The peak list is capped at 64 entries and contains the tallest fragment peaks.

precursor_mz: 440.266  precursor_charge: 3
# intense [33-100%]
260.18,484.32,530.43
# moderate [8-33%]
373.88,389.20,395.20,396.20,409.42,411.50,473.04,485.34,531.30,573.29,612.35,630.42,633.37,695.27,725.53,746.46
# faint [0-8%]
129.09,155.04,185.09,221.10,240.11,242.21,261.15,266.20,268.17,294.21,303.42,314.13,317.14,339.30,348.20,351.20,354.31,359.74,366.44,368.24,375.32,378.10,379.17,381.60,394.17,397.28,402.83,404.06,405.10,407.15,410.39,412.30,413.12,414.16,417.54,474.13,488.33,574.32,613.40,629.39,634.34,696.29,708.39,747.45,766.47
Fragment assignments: 260.18 (y2 +LK) | 573.29 (y5 +VVD) | 294.21 (b2 +HR) | 633.37 (b5 +PEI) | 317.14 (b5 2+) | 746.46 (b6 +I) | 373.88 (b6 2+) | 473.04 (b8 2+ +VV) | 530.43 (b9 2+ +D) | 129.09 (y1-H2O) | 242.21 (y2-H2O) | 266.20 (a2) | 634.34 (b5 iso1) | 747.45 (b6 iso1)
Proposed peptides:
* HRPEIIVVDLK (high)
Modified residues: none | Monoisotopic mass: 1317.7769 Da | Intensity explained: 37% | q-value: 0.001 | Residues the ladder does not order: H1-R2, P3-I5, L10-K11

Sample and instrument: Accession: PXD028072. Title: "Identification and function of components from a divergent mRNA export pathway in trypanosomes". The sample was prepared from Trypanosoma cruzi Dm28c. Recorded for this sample: strain: Dm28c; treatment: pull-down bait TcSub2. The sample was digested using trypsin. The peptides were measured on LTQ Orbitrap XL ETD. Expect fragment mass errors of up to 0.5 m/z.